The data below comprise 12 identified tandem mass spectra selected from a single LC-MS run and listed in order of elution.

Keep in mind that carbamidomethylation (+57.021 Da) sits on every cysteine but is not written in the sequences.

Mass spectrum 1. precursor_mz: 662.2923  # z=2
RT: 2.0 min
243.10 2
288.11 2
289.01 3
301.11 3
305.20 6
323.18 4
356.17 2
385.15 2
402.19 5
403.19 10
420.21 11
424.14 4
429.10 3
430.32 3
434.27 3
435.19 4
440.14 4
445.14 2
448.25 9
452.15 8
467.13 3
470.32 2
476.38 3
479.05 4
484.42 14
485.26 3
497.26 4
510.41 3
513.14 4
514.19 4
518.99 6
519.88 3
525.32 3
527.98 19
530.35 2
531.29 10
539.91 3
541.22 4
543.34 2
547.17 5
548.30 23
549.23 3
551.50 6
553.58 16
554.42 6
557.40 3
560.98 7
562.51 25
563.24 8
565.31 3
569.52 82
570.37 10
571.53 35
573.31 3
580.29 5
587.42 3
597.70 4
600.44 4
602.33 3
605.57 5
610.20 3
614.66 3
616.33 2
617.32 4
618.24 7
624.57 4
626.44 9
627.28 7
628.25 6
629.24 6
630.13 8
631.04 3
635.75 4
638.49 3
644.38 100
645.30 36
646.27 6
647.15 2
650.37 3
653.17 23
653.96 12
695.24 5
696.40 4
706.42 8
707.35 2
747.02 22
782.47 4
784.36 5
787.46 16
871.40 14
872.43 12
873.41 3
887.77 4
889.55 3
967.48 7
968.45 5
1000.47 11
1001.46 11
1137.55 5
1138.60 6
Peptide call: GQHESRSGQSSY selected as M+1
Certainty: high
Formula: C52H79N19O22
Cleavages seen: 10 of 11
Protein: Filaggrin-2 (FLG2, Q5D862)
Ions assigned: b3-H2O = 305.20 | b3 = 323.18 | y3 = 356.17 | b8^2 = 420.21 | a4 = 424.14 | b4-H2O = 434.27 | b4-NH3 = 435.19 | b4 = 452.15 | y4 or b9^2 = 484.42 | b10^2 = 527.98 | y5 = 541.22 | y10^2 = 569.52 | b11^2 = 571.53 | b6 = 695.24 | b7 = 782.47 | y7 = 784.36 | y8 = 871.40 | b9 = 967.48 | y9 = 1000.47 | y10 = 1137.55

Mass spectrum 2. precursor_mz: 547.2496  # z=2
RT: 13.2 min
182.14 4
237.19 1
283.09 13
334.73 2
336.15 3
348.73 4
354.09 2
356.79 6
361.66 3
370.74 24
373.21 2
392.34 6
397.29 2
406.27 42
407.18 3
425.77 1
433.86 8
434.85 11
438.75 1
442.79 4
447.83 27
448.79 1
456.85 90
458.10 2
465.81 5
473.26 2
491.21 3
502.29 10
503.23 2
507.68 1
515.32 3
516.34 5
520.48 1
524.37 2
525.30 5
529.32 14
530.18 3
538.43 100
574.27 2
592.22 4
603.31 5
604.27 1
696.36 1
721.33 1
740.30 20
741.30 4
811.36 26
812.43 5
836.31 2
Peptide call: TRN[Deamidated]ETHATY
Certainty: high
Formula: C45H68N14O18
Cleavages seen: 7 of 8
Protein: Uromodulin (UMOD, P07911)
Ions assigned: y1 = 182.14 | y2 = 283.09 | y3-H2O = 336.15 | y3 = 354.09 | b6^2 = 370.74 | b3 = 373.21 | b7^2 = 406.27 | b8-H2O^2 = 447.83 | b8^2 = 456.85 | y4 = 491.21 | b4 = 502.29 | b4 M+1 = 503.23 | precursor-H2O^2 = 538.43 | y5 = 592.22 | b5 = 603.31 | b5 M+1 = 604.27 | b6 = 740.30 | b6 M+1 = 741.30 | b7 = 811.36 | b7 M+1 = 812.43 | y7 = 836.31

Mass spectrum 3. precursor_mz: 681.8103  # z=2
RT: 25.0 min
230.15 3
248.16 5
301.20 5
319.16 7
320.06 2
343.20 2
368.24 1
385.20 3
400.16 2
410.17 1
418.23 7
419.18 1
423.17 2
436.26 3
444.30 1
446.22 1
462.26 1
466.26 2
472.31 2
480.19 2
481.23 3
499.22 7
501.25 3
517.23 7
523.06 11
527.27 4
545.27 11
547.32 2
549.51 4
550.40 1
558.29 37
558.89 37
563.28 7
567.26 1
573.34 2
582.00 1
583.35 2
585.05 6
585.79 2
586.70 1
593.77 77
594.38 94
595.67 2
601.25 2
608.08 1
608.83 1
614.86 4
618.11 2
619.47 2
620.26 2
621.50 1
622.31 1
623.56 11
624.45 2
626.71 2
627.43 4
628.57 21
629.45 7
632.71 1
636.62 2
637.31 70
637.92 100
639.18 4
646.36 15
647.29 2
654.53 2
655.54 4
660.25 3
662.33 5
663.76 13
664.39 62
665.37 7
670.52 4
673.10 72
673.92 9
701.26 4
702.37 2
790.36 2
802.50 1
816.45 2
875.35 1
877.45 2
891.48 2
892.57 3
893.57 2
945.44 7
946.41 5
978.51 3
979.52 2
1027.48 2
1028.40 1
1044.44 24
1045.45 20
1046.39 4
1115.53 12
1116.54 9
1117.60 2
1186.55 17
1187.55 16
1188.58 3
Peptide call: QGAQSTQDEVAASA
Certainty: fairly high
Formula: C53H87N17O25
Cleavages seen: 7 of 13
Ions assigned: y3-H2O = 230.15 | y3 = 248.16 | y4-H2O = 301.20 | y4 = 319.16 | b4 = 385.20 | y5 = 418.23 | y5 M+1 = 419.18 | a6 = 545.27 | b6 = 573.34 | y7 = 662.33 | precursor-H2O^2 = 673.10 | b7 = 701.26 | b7 M+1 = 702.37 | b9 = 945.44 | b9 M+1 = 946.41 | y10 = 978.51 | y10 M+1 = 979.52 | b10-NH3 = 1027.48 | b10-NH3 M+1 = 1028.40 | b10 = 1044.44 | b10 M+1 = 1045.45 | b11 = 1115.53 | b11 M+1 = 1116.54 | b12 = 1186.55 | b12 M+1 = 1187.55

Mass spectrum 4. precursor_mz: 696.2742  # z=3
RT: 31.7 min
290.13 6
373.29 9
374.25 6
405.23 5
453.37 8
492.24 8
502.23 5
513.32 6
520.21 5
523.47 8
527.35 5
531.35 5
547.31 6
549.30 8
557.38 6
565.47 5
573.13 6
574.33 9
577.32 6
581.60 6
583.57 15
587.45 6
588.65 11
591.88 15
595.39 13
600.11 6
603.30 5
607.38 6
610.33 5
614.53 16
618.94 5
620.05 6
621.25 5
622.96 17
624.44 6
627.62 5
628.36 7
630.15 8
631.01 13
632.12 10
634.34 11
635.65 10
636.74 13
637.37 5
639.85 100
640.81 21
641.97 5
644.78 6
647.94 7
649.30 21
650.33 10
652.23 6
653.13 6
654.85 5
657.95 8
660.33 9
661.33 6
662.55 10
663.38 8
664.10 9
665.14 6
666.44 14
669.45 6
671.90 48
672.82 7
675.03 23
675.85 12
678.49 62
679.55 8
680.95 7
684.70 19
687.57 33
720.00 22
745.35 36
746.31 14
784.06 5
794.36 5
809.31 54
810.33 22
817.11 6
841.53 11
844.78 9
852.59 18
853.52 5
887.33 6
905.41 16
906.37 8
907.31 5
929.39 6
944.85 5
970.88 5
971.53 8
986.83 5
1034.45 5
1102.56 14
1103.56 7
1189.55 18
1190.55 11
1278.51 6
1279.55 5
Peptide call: RN[Deamidated]ETFCPM[Oxidation]ECPQNSHY
Certainty: fairly high
Formula: C85H123N25O31S3
Cleavages seen: 7 of 15
Protein: IgGFc-binding protein (FCGBP, Q9Y6R7)
Ions assigned: a3 or y6^2 = 373.29 | y7^2 = 453.37 | y4 = 520.21 | b8^2 = 527.35 | y10^2 = 639.85 | b5 = 649.30 | b5 M+1 = 650.33 | b10^2 = 671.90 | y11^2 = 720.00 | y6 = 745.35 | y6 M+1 = 746.31 | b6 = 809.31 | b6 M+1 = 810.33 | b13^2 = 841.53 | y7-H2O = 887.33 | y7 = 905.41 | y8 = 1034.45 | y10 = 1278.51 | y10 M+1 = 1279.55

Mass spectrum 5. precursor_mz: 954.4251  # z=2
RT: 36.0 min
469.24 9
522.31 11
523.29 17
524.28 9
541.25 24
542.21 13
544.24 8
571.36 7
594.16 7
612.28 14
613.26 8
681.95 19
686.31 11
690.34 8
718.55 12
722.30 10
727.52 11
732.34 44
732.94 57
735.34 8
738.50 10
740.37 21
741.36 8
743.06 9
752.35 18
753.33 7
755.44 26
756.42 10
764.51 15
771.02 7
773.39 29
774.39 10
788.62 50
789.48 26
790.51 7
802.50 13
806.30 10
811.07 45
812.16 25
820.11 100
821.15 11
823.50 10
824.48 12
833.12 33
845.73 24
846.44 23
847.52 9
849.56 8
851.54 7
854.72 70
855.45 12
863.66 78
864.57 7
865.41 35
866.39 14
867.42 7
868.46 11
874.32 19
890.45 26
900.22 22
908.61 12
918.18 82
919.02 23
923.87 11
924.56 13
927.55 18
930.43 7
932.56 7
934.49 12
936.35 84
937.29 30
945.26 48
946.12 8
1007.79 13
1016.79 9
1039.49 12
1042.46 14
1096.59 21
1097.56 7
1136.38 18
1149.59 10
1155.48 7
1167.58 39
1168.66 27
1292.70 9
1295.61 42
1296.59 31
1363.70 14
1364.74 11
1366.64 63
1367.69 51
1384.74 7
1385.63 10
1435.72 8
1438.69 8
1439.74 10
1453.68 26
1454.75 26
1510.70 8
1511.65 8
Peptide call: LEGEDAHLSSQQASGQSY selected as M+1
Certainty: high
Formula: C78H119N23O33
Cleavages seen: 13 of 17
Protein: Keratin, type I cytoskeletal 16 (KRT16, P08779)
Ions assigned: y5 = 541.25 | b5 = 544.24 | y6 = 612.28 | y7-H2O = 722.30 | b7-NH3 = 735.34 | y7 = 740.37 | y7 M+1 = 741.36 | b7 = 752.35 | b7 M+1 = 753.33 | b16^2 = 820.11 | y16^2 = 833.12 | b17^2 = 863.66 | b8 = 865.41 | b8 M+1 = 866.39 | y8 = 868.46 | b9-H2O = 934.49 | precursor-H2O^2 = 945.26 | b10 = 1039.49 | y10 = 1042.46 | b11-H2O = 1149.59 | y11 = 1155.48 | b11 = 1167.58 | b11 M+1 = 1168.66 | y12 = 1292.70 | b12 = 1295.61 | b12 M+1 = 1296.59 | y13 = 1363.70 | y13 M+1 = 1364.74 | b13 = 1366.64 | b13 M+1 = 1367.69 | b14-H2O = 1435.72 | b14 = 1453.68 | b14 M+1 = 1454.75 | b15 = 1510.70 | b15 M+1 = 1511.65

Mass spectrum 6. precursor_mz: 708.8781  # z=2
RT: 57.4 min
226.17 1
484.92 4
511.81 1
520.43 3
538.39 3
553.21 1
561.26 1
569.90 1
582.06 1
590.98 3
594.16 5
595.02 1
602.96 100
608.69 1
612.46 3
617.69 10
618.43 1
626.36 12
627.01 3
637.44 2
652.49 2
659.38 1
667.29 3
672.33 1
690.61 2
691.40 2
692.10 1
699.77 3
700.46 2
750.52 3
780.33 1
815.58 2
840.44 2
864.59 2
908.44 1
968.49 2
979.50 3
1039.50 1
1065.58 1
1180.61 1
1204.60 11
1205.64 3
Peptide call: VLPKAGALNSNDAF
Certainty: high
Formula: C63H101N17O20
Cleavages seen: 7 of 13
Protein: Gelsolin (GSN, P06396)
Ions assigned: a6 = 538.39 | y5 = 553.21 | b12^2 = 590.98 | y12^2 = 602.96 | b13-H2O^2 or b13-NH3^2 = 617.69 | b13^2 = 626.36 | b7 = 637.44 | y6 = 667.29 | precursor-H2O^2 = 699.77 | b8 = 750.52 | b9 = 864.59 | y10 = 979.50 | b12 = 1180.61 | y12 = 1204.60 | y12 M+1 = 1205.64

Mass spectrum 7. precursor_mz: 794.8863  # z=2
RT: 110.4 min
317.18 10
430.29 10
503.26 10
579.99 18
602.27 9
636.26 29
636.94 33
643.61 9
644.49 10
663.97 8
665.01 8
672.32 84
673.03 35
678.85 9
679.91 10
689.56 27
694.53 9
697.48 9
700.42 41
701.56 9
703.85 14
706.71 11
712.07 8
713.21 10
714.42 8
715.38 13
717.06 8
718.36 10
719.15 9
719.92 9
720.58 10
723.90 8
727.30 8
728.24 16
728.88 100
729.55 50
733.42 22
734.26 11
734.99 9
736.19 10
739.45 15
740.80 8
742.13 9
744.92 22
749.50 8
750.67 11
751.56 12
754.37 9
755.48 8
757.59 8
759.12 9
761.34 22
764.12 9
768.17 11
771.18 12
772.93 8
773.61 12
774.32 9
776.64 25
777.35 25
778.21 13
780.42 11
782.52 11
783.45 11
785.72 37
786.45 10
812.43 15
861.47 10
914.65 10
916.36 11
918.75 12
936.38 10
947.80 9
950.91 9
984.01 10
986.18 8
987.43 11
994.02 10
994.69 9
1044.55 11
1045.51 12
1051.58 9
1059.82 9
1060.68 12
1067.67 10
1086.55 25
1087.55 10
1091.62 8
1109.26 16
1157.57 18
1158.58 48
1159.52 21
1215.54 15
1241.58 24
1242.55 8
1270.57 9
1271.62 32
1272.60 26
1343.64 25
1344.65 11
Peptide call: TFVGPPECVVEGALN
Certainty: fairly high
Formula: C70H109N17O23S
Cleavages seen: 8 of 14
Protein: Formimidoyltransferase-cyclodeaminase (FTCD, O95954)
Ions assigned: y3 = 317.18 | y5 = 503.26 | y6 = 602.27 | precursor-H2O^2 = 785.72 | y8 = 861.47 | b9 = 987.43 | b10 = 1086.55 | y10 = 1087.55 | b11 = 1215.54 | y12 = 1241.58 | y12 M+1 = 1242.55 | b13 = 1343.64 | b13 M+1 = 1344.65

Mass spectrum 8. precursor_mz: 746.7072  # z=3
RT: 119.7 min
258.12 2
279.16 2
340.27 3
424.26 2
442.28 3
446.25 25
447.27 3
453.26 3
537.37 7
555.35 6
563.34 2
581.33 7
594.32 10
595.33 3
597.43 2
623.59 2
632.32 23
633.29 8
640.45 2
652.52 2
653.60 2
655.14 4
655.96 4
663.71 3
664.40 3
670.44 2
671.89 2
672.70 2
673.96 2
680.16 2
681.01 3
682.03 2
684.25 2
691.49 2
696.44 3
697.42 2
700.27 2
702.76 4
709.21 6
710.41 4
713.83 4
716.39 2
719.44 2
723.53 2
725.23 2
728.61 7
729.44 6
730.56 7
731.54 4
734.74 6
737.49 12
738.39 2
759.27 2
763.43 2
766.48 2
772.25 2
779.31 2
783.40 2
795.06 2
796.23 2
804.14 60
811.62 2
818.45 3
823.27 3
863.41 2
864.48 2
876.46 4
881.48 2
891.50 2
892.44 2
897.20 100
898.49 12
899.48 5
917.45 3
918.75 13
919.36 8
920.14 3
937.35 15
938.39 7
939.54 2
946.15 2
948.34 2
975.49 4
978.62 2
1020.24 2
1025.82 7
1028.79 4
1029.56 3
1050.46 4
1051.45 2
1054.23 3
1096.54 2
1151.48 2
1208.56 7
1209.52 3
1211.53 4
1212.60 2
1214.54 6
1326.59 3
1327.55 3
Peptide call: DGSM[Oxidation]RTVIVQDKIFWPCGL
Certainty: high
Formula: C99H156N26O29S2
Cleavages seen: 5 of 18
Protein: Low-density lipoprotein receptor-related protein 2 (LRP2, P98164)
Ions assigned: y4 = 446.25 | y4 M+1 = 447.27 | y5 = 632.32 | y5 M+1 = 633.29 | b6 = 664.40 | b14^2 = 804.14 | b8 = 876.46 | b15^2 = 897.20 | b16-NH3^2 = 937.35 | b9 = 975.49

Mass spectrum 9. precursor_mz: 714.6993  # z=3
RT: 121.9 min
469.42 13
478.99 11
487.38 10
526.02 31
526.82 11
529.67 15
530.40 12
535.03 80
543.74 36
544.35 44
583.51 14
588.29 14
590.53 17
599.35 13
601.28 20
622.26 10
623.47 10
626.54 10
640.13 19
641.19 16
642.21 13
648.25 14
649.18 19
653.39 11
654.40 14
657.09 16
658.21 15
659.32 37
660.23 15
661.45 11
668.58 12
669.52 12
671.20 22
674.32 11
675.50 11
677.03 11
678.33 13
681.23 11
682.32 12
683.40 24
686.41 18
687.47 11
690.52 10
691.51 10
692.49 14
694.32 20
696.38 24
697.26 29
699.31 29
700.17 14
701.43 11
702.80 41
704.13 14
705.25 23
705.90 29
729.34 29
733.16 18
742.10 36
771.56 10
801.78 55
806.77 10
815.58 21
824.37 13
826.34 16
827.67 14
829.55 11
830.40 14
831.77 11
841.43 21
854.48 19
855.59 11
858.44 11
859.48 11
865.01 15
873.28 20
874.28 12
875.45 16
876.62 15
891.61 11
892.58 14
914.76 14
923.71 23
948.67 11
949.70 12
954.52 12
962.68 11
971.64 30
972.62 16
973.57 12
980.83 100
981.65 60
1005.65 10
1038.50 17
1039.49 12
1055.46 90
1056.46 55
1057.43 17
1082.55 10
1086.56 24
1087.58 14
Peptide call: SLSKNQLTTLPEGIFDTNY selected as M+1
Certainty: fairly high
Formula: C95H149N23O33
Cleavages seen: 9 of 18
Protein: Carboxypeptidase N subunit 2 (CPN2, P22792)
Ions assigned: b9^2 = 487.38 | b5 = 530.40 | b10-H2O^2 = 535.03 | b10^2 = 543.74 | b12^2 = 657.09 | y5 = 659.32 | y5 M+1 = 660.23 | b14^2 = 742.10 | b7 = 771.56 | b15^2 = 815.58 | b17^2 = 923.71 | b18^2 = 980.83 | y9 = 1055.46 | y9 M+1 = 1056.46 | b10 = 1086.56 | b10 M+1 = 1087.58

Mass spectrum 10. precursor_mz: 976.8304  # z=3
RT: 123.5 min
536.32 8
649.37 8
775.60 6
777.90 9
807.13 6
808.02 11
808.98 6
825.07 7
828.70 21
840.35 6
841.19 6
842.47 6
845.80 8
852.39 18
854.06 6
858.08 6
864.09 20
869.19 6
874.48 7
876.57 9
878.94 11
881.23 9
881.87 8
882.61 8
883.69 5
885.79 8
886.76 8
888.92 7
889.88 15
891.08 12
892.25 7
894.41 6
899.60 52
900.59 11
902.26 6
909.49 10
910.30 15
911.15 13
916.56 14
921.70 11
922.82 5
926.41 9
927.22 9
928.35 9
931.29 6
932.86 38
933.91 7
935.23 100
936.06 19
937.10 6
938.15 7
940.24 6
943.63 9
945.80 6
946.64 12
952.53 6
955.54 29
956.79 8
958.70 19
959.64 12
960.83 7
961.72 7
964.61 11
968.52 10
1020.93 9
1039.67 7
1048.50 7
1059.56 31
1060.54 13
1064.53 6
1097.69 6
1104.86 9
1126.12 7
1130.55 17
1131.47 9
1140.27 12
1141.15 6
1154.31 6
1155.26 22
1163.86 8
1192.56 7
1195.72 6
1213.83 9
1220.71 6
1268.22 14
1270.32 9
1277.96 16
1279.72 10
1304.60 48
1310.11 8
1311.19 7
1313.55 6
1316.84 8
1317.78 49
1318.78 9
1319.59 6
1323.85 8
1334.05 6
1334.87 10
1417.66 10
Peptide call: DFPAAGSAARRDVQNVAAAPELAM[Oxidation]GALEL selected as M+1
Certainty: fairly high
Formula: C125H203N37O42S
Cleavages seen: 7 of 28
Protein: Sulfhydryl oxidase 1 (QSOX1, O00391)
Ions assigned: y6 = 649.37 | b16^2 or b25^3 = 828.70 | b17^2 = 864.09 | b18^2 = 899.60 | b28^3 = 932.86 | b19^2 = 935.23 | y10 = 1059.56 | y10 M+1 = 1060.54 | b22^2 = 1104.86 | y11 = 1130.55 | y11 M+1 = 1131.47 | b23^2 = 1140.27 | y24^2 or b24^2 = 1213.83 | b26^2 = 1277.96

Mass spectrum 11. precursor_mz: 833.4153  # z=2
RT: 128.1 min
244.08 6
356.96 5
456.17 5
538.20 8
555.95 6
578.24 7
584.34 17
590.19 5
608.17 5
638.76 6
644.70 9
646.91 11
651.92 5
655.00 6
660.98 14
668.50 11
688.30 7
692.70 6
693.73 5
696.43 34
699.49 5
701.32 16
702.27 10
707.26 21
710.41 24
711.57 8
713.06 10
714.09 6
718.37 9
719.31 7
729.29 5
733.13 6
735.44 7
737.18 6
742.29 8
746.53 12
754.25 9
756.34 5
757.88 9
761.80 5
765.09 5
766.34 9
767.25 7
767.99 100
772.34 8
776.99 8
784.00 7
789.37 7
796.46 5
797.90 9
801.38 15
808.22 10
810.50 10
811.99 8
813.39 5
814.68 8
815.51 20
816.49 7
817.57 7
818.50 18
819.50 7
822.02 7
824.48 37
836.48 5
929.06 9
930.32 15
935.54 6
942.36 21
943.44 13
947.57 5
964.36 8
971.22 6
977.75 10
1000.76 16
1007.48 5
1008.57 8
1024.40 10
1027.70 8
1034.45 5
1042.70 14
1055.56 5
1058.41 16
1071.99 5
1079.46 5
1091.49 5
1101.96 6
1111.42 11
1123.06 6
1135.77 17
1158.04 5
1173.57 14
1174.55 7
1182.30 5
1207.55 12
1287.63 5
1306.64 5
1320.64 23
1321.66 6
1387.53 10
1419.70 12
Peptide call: YN[Deamidated]TIDDLKDQIVDL
Certainty: fairly high
Formula: C73H116N16O28
Cleavages seen: 9 of 13
Protein: Keratin, type I cytoskeletal 9 (KRT9, P35527)
Ions assigned: b5-H2O = 590.19 | b5 = 608.17 | b11^2 = 660.98 | b12^2 = 710.41 | b13^2 = 767.99 | y7-NH3 = 813.39 | precursor-H2O^2 = 824.48 | b7 = 836.48 | b8 = 964.36 | b9 = 1079.46 | y10 = 1173.57 | y10 M+1 = 1174.55 | b10 = 1207.55 | b11 = 1320.64 | b11 M+1 = 1321.66 | b12 = 1419.70

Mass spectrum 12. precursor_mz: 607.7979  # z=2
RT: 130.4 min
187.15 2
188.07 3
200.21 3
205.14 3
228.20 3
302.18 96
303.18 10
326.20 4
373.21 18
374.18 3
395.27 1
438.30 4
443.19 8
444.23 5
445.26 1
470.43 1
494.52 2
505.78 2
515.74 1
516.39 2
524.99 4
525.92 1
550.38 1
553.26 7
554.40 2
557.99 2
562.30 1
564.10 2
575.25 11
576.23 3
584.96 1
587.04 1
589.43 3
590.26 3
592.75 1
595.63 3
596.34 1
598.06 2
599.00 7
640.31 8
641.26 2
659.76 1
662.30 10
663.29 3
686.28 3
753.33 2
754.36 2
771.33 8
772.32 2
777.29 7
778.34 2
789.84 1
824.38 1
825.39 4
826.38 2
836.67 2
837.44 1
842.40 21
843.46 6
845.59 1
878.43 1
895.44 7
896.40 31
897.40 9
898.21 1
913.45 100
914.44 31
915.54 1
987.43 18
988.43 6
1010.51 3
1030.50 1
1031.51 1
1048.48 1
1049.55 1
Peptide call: NLPLDSMAAPW
Certainty: high
Formula: C55H83N13O16S
Cleavages seen: 8 of 10
Protein: N-acetylmuramoyl-L-alanine amidase (PGLYRP2, Q96PD5)
Ions assigned: y1-H2O = 187.15 | y1-NH3 = 188.07 | a2 = 200.21 | y1 = 205.14 | b2 = 228.20 | y2 = 302.18 | y3 = 373.21 | y3 M+1 = 374.18 | b4 = 438.30 | y4 = 444.23 | y4 M+1 = 445.26 | b5 = 553.26 | b5 M+1 = 554.40 | y5 = 575.25 | y5 M+1 = 576.23 | b6 = 640.31 | b6 M+1 = 641.26 | y6 = 662.30 | y6 M+1 = 663.29 | b7-H2O = 753.33 | b7 = 771.33 | b7 M+1 = 772.32 | y7 = 777.29 | y7 M+1 = 778.34 | b8-NH3 = 825.39 | b8-NH3 M+1 = 826.38 | b8 = 842.40 | b8 M+1 = 843.46 | b9-H2O = 895.44 | b9-NH3 = 896.40 | b9-NH3 M+1 = 897.40 | b9 = 913.45 | b9 M+1 = 914.44 | y9 = 987.43 | y9 M+1 = 988.43 | b10 = 1010.51

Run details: Origin (species): Homo sapiens. Sample conditions: method: Orbitrap Fusion Lumos, chymotrypsin digest, CID. Digest: chymotrypsin. Spectra were acquired by CID fragmentation. MS2 resolution: low (0.5 m/z tolerance).